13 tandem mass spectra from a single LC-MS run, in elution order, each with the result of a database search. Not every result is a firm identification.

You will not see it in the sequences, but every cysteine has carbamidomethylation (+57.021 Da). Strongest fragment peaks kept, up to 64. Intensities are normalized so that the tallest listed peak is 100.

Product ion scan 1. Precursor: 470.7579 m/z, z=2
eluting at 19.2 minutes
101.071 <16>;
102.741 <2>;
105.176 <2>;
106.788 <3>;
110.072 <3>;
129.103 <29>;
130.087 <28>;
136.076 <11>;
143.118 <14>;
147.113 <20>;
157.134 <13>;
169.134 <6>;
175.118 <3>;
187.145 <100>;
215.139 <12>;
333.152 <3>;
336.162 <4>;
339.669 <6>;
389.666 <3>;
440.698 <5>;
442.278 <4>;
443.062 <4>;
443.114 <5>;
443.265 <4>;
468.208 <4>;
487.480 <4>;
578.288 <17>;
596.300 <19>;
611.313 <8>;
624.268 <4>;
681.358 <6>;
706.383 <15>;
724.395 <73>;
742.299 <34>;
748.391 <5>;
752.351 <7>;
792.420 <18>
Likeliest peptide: unknown

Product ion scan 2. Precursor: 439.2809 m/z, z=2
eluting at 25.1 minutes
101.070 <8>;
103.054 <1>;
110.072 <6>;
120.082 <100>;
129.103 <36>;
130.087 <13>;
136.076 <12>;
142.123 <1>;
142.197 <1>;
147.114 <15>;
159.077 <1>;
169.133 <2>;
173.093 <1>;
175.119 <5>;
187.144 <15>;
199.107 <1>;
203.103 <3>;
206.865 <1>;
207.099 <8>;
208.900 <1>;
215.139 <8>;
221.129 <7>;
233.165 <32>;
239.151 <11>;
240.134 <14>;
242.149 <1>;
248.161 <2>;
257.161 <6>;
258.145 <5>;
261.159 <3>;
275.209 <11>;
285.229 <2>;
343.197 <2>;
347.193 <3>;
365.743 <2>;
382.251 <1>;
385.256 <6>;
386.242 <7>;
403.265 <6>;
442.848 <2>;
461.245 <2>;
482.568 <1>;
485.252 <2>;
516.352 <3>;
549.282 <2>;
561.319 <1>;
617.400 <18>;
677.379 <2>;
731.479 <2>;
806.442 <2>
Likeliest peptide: FLTIQKK, probability 0.95
Fragment matches:
101.070 <8> [?];
103.054 <1> [?];
110.072 <6> [?];
120.082 <100> [Imm-F];
129.103 <36> [y1-H2O];
130.087 <13> [y1-NH3];
136.076 <12> [?];
142.123 <1> [?];
142.197 <1> [?];
147.114 <15> [y1];
159.077 <1> [?];
169.133 <2> [?];
173.093 <1> [?];
175.119 <5> [?];
187.144 <15> [int LT-CO];
199.107 <1> [?];
203.103 <3> [?];
206.865 <1> [?];
207.099 <8> [?];
208.900 <1> [?];
215.139 <8> [int LT];
221.129 <7> [?];
233.165 <32> [a2];
239.151 <11> [?];
240.134 <14> [?];
242.149 <1> [int IQ];
248.161 <2> [?];
257.161 <6> [int QK];
258.145 <5> [?];
261.159 <3> [b2];
275.209 <11> [y2];
285.229 <2> [?];
343.197 <2> [int TIQ];
347.193 <3> [?];
365.743 <2> [y6^2+];
382.251 <1> [?];
385.256 <6> [y3-H2O];
386.242 <7> [y3-NH3];
403.265 <6> [y3];
442.848 <2> [?];
461.245 <2> [?];
482.568 <1> [?];
485.252 <2> [?];
516.352 <3> [y4];
549.282 <2> [?];
561.319 <1> [?];
617.400 <18> [y5];
677.379 <2> [?];
731.479 <2> [?];
806.442 <2> [?]

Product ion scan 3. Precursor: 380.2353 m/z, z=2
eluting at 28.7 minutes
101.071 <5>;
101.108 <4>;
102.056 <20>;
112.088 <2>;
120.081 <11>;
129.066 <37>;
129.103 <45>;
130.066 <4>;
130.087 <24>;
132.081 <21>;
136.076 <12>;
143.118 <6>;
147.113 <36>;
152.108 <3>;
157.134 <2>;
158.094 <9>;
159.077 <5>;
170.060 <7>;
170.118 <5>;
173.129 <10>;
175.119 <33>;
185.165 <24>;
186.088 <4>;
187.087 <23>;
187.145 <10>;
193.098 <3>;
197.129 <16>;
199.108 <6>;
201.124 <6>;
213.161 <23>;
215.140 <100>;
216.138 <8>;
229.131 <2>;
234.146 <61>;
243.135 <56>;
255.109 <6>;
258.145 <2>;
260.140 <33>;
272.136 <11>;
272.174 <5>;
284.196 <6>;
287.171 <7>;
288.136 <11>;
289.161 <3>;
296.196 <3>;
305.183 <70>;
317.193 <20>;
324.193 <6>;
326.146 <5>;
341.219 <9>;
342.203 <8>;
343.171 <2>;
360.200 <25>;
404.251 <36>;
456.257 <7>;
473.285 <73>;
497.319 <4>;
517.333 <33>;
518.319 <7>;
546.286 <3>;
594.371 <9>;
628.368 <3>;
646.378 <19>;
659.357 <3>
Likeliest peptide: LEIVASK, probability 0.98
From protein: ABC transporter permease (FUT82_12470, A0AAE6M8R2)
Fragment matches:
101.071 <5> [?];
101.108 <4> [Imm-K];
102.056 <20> [Imm-E];
112.088 <2> [?];
120.081 <11> [?];
129.066 <37> [?];
129.103 <45> [y1-H2O];
130.066 <4> [?];
130.087 <24> [y1-NH3];
132.081 <21> [?];
136.076 <12> [?];
143.118 <6> [?];
147.113 <36> [y1];
152.108 <3> [?];
157.134 <2> [?];
158.094 <9> [?];
159.077 <5> [int AS];
170.060 <7> [?];
170.118 <5> [?];
173.129 <10> [?];
175.119 <33> [?];
185.165 <24> [int IV-CO];
186.088 <4> [?];
187.087 <23> [?];
187.145 <10> [?];
193.098 <3> [?];
197.129 <16> [?];
199.108 <6> [?];
201.124 <6> [?];
213.161 <23> [int IV];
215.140 <100> [a2];
216.138 <8> [y2-H2O];
229.131 <2> [?];
234.146 <61> [y2];
243.135 <56> [b2];
255.109 <6> [?];
258.145 <2> [int VAS];
260.140 <33> [?];
272.136 <11> [?];
272.174 <5> [?];
284.196 <6> [int IVA];
287.171 <7> [y3-H2O];
288.136 <11> [?];
289.161 <3> [?];
296.196 <3> [?];
305.183 <70> [y3];
317.193 <20> [?];
324.193 <6> [int EIV-H2O];
326.146 <5> [?];
341.219 <9> [?];
342.203 <8> [int EIV];
343.171 <2> [?];
360.200 <25> [?];
404.251 <36> [y4];
456.257 <7> [?];
473.285 <73> [?];
497.319 <4> [?];
517.333 <33> [y5];
518.319 <7> [?];
546.286 <3> [?];
594.371 <9> [?];
628.368 <3> [y6-H2O];
646.378 <19> [y6];
659.357 <3> [?]

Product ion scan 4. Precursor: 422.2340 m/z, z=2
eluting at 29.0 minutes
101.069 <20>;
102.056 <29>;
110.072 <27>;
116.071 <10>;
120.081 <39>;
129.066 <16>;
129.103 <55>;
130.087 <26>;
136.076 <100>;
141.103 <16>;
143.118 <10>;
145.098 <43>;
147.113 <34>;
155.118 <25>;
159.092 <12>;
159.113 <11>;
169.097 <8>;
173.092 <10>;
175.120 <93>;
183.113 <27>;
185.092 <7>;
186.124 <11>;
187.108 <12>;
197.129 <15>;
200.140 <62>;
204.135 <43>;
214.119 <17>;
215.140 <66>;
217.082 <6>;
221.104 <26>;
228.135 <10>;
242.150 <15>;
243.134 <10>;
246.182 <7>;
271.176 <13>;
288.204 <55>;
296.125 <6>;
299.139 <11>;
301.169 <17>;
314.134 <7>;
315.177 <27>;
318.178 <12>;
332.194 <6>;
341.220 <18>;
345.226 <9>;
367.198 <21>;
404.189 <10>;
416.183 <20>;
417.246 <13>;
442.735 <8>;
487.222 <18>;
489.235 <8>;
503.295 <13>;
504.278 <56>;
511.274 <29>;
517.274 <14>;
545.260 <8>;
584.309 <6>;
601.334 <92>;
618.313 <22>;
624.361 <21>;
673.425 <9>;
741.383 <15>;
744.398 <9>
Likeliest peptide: LEPSELR, probability 0.80
Fragment matches:
101.069 <20> [?];
102.056 <29> [Imm-E];
110.072 <27> [?];
116.071 <10> [?];
120.081 <39> [?];
129.066 <16> [?];
129.103 <55> [?];
130.087 <26> [?];
136.076 <100> [?];
141.103 <16> [?];
143.118 <10> [?];
145.098 <43> [?];
147.113 <34> [?];
155.118 <25> [?];
159.092 <12> [?];
159.113 <11> [?];
169.097 <8> [?];
173.092 <10> [?];
175.120 <93> [y1];
183.113 <27> [?];
185.092 <7> [?];
186.124 <11> [?];
187.108 <12> [?];
197.129 <15> [?];
200.140 <62> [?];
204.135 <43> [?];
214.119 <17> [?];
215.140 <66> [a2];
217.082 <6> [?];
221.104 <26> [?];
228.135 <10> [?];
242.150 <15> [?];
243.134 <10> [b2];
246.182 <7> [?];
271.176 <13> [y2-NH3];
288.204 <55> [y2];
296.125 <6> [int EPS-H2O];
299.139 <11> [?];
301.169 <17> [y5^2+];
314.134 <7> [int EPS];
315.177 <27> [?];
318.178 <12> [?];
332.194 <6> [?];
341.220 <18> [?];
345.226 <9> [?];
367.198 <21> [?];
404.189 <10> [?];
416.183 <20> [?];
417.246 <13> [y3];
442.735 <8> [?];
487.222 <18> [?];
489.235 <8> [?];
503.295 <13> [?];
504.278 <56> [y4];
511.274 <29> [?];
517.274 <14> [?];
545.260 <8> [?];
584.309 <6> [y5-NH3];
601.334 <92> [y5];
618.313 <22> [?];
624.361 <21> [?];
673.425 <9> [?];
741.383 <15> [?];
744.398 <9> [?]

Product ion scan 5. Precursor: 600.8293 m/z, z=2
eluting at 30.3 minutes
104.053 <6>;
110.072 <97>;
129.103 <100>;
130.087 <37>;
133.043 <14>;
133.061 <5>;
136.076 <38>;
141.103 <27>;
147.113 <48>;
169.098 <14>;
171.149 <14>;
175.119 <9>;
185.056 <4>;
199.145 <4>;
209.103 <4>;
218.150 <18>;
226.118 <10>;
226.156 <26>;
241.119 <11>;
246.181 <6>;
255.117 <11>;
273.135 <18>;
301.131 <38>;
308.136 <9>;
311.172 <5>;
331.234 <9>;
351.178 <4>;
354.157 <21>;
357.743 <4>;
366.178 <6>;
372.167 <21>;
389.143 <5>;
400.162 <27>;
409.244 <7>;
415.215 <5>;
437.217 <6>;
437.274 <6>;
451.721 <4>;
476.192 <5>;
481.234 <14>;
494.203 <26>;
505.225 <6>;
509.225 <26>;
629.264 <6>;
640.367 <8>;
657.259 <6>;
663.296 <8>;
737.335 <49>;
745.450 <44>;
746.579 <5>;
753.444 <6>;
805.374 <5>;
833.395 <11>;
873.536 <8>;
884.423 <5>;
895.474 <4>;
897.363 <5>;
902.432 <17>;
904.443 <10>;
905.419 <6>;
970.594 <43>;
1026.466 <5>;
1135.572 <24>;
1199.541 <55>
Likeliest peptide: DDPKTAEILAK, probability 0.90
From protein: NAD nucleotidase (nadN, A0AAE6ISJ6)
Fragment matches:
104.053 <6> [?];
110.072 <97> [?];
129.103 <100> [y1-H2O];
130.087 <37> [y1-NH3];
133.043 <14> [?];
133.061 <5> [?];
136.076 <38> [?];
141.103 <27> [?];
147.113 <48> [y1];
169.098 <14> [?];
171.149 <14> [?];
175.119 <9> [?];
185.056 <4> [?];
199.145 <4> [?];
209.103 <4> [?];
218.150 <18> [y2];
226.118 <10> [?];
226.156 <26> [?];
241.119 <11> [?];
246.181 <6> [?];
255.117 <11> [?];
273.135 <18> [?];
301.131 <38> [?];
308.136 <9> [?];
311.172 <5> [?];
331.234 <9> [y3];
351.178 <4> [?];
354.157 <21> [?];
357.743 <4> [?];
366.178 <6> [?];
372.167 <21> [?];
389.143 <5> [?];
400.162 <27> [?];
409.244 <7> [?];
415.215 <5> [?];
437.217 <6> [?];
437.274 <6> [y8^2+];
451.721 <4> [?];
476.192 <5> [?];
481.234 <14> [?];
494.203 <26> [?];
505.225 <6> [?];
509.225 <26> [?];
629.264 <6> [?];
640.367 <8> [?];
657.259 <6> [?];
663.296 <8> [?];
737.335 <49> [?];
745.450 <44> [y7];
746.579 <5> [?];
753.444 <6> [?];
805.374 <5> [?];
833.395 <11> [?];
873.536 <8> [y8];
884.423 <5> [?];
895.474 <4> [?];
897.363 <5> [?];
902.432 <17> [?];
904.443 <10> [?];
905.419 <6> [?];
970.594 <43> [y9];
1026.466 <5> [?];
1135.572 <24> [?];
1199.541 <55> [?]

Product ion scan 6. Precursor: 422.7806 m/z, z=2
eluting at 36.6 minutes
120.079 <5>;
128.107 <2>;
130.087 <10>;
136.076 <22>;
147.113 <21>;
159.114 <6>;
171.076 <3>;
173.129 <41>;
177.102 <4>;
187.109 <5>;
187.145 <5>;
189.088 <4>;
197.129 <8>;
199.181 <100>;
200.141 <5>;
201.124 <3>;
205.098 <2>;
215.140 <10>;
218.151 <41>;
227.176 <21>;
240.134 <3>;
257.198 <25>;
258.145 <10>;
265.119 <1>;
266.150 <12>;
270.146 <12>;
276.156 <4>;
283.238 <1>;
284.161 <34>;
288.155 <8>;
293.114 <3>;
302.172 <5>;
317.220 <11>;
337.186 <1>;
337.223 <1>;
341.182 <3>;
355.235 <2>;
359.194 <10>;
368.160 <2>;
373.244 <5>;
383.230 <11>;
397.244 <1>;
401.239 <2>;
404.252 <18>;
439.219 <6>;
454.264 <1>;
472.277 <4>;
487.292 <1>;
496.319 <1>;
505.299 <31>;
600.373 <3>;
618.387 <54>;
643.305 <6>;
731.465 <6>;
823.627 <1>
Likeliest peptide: LIITSVAK, probability 0.99
From protein: Beta sliding clamp (dnaN, A0A0B7GV75)
Fragment matches:
120.079 <5> [?];
128.107 <2> [?];
130.087 <10> [y1-NH3];
136.076 <22> [?];
147.113 <21> [y1];
159.114 <6> [int SV-CO];
171.076 <3> [int TS-H2O];
173.129 <41> [?];
177.102 <4> [?];
187.109 <5> [int SV];
187.145 <5> [int IT-CO];
189.088 <4> [int TS];
197.129 <8> [int IT-H2O];
199.181 <100> [a2];
200.141 <5> [y2-H2O];
201.124 <3> [y2-NH3];
205.098 <2> [?];
215.140 <10> [int IT];
218.151 <41> [y2];
227.176 <21> [b2];
240.134 <3> [int SVA-H2O];
257.198 <25> [?];
258.145 <10> [int SVA];
265.119 <1> [?];
266.150 <12> [?];
270.146 <12> [int TSV-H2O];
276.156 <4> [?];
283.238 <1> [?];
284.161 <34> [int ITS-H2O];
288.155 <8> [int TSV];
293.114 <3> [?];
302.172 <5> [int ITS];
317.220 <11> [y3];
337.186 <1> [?];
337.223 <1> [?];
341.182 <3> [?];
355.235 <2> [?];
359.194 <10> [int TSVA];
368.160 <2> [?];
373.244 <5> [?];
383.230 <11> [?];
397.244 <1> [?];
401.239 <2> [int ITSV];
404.252 <18> [y4];
439.219 <6> [?];
454.264 <1> [?];
472.277 <4> [?];
487.292 <1> [y5-H2O];
496.319 <1> [?];
505.299 <31> [y5];
600.373 <3> [y6-H2O];
618.387 <54> [y6];
643.305 <6> [?];
731.465 <6> [y7];
823.627 <1> [?]

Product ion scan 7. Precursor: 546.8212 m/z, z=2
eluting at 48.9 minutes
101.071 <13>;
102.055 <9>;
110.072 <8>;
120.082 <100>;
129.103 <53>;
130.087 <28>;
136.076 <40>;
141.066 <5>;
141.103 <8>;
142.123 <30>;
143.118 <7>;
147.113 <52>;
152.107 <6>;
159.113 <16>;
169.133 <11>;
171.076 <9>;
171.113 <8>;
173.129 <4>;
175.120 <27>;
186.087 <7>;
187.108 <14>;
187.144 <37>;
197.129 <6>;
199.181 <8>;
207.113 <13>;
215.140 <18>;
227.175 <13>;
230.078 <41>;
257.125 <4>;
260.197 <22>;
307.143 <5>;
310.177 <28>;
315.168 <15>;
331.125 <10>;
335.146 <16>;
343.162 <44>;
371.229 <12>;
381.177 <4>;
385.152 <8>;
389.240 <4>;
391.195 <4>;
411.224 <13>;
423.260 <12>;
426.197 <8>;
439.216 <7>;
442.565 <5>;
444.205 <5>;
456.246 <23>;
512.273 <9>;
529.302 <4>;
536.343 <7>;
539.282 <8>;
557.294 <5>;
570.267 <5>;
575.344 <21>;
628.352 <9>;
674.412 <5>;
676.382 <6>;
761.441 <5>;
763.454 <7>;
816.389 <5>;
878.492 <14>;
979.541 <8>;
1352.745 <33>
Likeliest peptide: VSFGTIVELK, probability 0.80
Fragment matches:
101.071 <13> [?];
102.055 <9> [Imm-E];
110.072 <8> [?];
120.082 <100> [Imm-F];
129.103 <53> [y1-H2O];
130.087 <28> [y1-NH3];
136.076 <40> [?];
141.066 <5> [?];
141.103 <8> [?];
142.123 <30> [?];
143.118 <7> [?];
147.113 <52> [y1];
152.107 <6> [?];
159.113 <16> [a2];
169.133 <11> [?];
171.076 <9> [?];
171.113 <8> [?];
173.129 <4> [?];
175.120 <27> [?];
186.087 <7> [?];
187.108 <14> [b2];
187.144 <37> [?];
197.129 <6> [?];
199.181 <8> [?];
207.113 <13> [?];
215.140 <18> [?];
227.175 <13> [?];
230.078 <41> [?];
257.125 <4> [?];
260.197 <22> [y2];
307.143 <5> [?];
310.177 <28> [?];
315.168 <15> [?];
331.125 <10> [?];
335.146 <16> [?];
343.162 <44> [?];
371.229 <12> [y3-H2O];
381.177 <4> [?];
385.152 <8> [?];
389.240 <4> [y3];
391.195 <4> [b4];
411.224 <13> [?];
423.260 <12> [?];
426.197 <8> [?];
439.216 <7> [?];
442.565 <5> [?];
444.205 <5> [?];
456.246 <23> [?];
512.273 <9> [?];
529.302 <4> [?];
536.343 <7> [?];
539.282 <8> [?];
557.294 <5> [?];
570.267 <5> [?];
575.344 <21> [?];
628.352 <9> [?];
674.412 <5> [?];
676.382 <6> [?];
761.441 <5> [?];
763.454 <7> [?];
816.389 <5> [?];
878.492 <14> [?];
979.541 <8> [?];
1352.745 <33> [?]

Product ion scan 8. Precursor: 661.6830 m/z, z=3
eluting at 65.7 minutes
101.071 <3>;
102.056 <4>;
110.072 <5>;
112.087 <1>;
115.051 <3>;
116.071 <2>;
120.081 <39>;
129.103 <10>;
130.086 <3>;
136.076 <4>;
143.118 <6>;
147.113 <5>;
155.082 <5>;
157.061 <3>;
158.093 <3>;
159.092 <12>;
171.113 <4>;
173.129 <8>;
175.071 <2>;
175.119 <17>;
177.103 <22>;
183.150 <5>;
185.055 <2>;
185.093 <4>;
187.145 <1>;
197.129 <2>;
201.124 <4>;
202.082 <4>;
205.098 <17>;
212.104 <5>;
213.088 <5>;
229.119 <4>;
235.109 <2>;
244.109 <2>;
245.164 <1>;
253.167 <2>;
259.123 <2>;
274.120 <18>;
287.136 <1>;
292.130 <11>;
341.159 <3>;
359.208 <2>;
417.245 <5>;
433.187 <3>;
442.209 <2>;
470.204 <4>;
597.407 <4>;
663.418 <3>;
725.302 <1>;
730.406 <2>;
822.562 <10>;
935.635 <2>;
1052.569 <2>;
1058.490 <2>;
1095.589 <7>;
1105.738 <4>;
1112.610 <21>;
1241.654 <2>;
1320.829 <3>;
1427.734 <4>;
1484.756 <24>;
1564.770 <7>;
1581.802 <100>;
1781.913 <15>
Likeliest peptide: unknown
Some peaks fit a peptide that may have been co-isolated: GFSLPGWEPERLAELER, charge 3, m/z 662.68; its peaks: 175.119 [y1], 205.098 [b2], 292.130 [b3], 417.245 [y3], 730.406 [y6], 1112.610 [y9], 1241.654 [y10], 1427.734 [y11], 1484.756 [y12], 1581.802 [y13], 1781.913 [y15]

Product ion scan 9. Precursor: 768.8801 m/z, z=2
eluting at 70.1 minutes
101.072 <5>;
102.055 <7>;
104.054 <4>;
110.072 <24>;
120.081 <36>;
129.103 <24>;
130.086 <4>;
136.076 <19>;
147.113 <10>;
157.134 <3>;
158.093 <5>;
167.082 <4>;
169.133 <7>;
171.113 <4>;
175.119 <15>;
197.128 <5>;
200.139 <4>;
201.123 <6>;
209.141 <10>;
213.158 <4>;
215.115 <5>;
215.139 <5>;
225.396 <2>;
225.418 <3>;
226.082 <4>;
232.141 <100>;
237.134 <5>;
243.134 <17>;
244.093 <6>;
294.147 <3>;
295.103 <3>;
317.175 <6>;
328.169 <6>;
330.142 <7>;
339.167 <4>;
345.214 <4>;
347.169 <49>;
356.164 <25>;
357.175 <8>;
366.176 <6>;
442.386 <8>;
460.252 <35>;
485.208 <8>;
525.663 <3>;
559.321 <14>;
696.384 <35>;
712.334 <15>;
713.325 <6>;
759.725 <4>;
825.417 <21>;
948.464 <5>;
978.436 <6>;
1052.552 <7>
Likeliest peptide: unidentified

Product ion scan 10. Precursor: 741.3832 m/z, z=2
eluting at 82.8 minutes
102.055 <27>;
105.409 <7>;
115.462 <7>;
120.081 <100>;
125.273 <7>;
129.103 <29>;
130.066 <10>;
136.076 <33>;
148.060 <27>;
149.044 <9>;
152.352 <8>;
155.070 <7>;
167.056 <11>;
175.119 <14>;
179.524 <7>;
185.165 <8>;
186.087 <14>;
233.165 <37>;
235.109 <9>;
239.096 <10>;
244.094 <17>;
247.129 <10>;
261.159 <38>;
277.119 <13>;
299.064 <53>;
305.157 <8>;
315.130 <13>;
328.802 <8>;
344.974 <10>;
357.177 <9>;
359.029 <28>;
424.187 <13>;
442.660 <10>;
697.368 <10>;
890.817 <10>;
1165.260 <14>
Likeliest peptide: unassigned

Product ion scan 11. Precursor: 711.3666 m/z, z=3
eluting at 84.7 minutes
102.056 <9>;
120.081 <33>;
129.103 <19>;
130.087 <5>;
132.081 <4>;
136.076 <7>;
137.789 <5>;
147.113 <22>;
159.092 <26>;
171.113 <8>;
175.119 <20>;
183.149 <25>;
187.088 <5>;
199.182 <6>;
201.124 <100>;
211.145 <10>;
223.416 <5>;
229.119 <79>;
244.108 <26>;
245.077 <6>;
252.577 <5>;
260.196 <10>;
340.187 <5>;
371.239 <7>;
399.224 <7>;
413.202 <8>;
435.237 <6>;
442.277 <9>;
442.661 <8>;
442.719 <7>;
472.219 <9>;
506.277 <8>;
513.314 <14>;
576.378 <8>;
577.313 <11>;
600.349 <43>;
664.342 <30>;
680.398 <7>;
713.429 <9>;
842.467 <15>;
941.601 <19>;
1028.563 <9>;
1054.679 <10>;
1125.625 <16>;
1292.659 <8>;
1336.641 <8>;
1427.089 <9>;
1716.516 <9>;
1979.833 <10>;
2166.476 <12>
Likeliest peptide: not identified

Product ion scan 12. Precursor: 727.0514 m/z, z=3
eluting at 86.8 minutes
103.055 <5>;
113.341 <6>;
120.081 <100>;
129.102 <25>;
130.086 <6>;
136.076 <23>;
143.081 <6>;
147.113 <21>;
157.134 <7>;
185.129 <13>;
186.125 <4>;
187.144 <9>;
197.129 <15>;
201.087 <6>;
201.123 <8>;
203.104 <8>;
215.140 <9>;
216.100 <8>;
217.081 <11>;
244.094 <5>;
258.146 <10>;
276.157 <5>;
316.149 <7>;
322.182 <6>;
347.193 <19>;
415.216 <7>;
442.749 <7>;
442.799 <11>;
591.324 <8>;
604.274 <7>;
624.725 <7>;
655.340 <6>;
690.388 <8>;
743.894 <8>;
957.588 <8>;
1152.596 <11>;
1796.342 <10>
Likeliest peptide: LTISGAAAENVFSEVVMLAEK, probability 0.90
Fragment matches:
103.055 <5> [?];
113.341 <6> [?];
120.081 <100> [Imm-F];
129.102 <25> [y1-H2O];
130.086 <6> [y1-NH3];
136.076 <23> [?];
143.081 <6> [int AA];
147.113 <21> [y1];
157.134 <7> [int LA-CO];
185.129 <13> [int LA];
186.125 <4> [?];
187.144 <9> [a2];
197.129 <15> [b2-H2O];
201.087 <6> [int AE];
201.123 <8> [int IS];
203.104 <8> [?];
215.140 <9> [b2];
216.100 <8> [int SGA];
217.081 <11> [int SE];
244.094 <5> [int EN];
258.146 <10> [y2-H2O];
276.157 <5> [y2];
316.149 <7> [int SEV];
322.182 <6> [?];
347.193 <19> [y3];
415.216 <7> [?];
442.749 <7> [?];
442.799 <11> [?];
591.324 <8> [y5];
604.274 <7> [?];
624.725 <7> [?];
655.340 <6> [?];
690.388 <8> [y6];
743.894 <8> [?];
957.588 <8> [?];
1152.596 <11> [y10];
1796.342 <10> [?]

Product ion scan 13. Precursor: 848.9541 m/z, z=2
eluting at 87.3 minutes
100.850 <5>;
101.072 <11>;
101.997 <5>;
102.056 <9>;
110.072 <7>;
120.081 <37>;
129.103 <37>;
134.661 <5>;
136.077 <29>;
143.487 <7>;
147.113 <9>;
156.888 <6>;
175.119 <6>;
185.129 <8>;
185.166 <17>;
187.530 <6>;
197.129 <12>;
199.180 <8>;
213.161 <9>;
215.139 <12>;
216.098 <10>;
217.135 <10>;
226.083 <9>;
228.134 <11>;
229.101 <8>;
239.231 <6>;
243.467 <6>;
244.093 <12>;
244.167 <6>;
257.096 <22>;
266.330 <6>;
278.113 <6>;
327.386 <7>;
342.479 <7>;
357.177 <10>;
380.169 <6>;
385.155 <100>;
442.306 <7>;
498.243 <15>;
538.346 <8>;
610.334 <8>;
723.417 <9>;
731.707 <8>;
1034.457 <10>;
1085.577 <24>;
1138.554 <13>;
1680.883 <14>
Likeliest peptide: not identified

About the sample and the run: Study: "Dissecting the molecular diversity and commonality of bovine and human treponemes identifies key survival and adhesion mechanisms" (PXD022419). Recorded for this sample: material: cell pellet. Enzymatic digestion was performed using trypsin. The mass spectrometer used for acquisition was Q Exactive.